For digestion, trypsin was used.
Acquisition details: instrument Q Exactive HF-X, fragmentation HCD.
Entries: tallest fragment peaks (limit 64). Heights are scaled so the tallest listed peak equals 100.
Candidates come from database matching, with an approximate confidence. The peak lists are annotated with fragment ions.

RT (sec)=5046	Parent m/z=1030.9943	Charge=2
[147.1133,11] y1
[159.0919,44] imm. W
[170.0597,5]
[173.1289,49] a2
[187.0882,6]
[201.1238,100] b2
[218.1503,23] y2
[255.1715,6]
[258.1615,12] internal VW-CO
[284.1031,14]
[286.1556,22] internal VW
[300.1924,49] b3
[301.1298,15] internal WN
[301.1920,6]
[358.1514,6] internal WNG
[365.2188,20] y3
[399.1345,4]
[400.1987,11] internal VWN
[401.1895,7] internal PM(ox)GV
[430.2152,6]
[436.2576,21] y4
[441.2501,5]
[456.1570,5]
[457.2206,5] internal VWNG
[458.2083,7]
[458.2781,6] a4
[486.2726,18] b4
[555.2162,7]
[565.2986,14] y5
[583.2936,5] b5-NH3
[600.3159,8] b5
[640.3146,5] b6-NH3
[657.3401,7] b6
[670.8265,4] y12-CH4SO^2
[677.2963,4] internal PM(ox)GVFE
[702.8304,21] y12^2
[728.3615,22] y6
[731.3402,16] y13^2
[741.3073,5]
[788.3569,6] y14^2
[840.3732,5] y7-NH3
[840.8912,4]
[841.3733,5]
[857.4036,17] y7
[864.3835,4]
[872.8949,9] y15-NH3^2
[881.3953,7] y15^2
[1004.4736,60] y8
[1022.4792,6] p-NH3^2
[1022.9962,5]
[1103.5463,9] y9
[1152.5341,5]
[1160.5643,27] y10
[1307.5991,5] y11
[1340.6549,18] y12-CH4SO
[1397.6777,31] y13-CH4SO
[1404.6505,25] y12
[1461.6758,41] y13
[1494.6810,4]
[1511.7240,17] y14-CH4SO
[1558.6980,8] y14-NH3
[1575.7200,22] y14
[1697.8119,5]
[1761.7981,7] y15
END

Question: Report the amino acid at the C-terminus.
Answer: K = lysine.

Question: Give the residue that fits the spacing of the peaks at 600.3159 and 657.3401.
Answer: The residue mass of glycine (G) is 57.0215, which matches the gap of 57.0242.

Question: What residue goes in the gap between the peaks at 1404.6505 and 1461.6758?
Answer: A gap of 57.0253 fits glycine (G), residue mass 57.0215.

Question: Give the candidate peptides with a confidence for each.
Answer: TVVWNGPM(ox)GVFEYEAFAK, probability 0.99

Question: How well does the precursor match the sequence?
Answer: Theoretical m/z 1030.9930; mass error +1.3 ppm.

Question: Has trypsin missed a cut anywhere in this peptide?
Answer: No.

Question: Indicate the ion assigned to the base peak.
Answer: m/z 201.1238: b2, the first 2 residues (TV), charge 1+.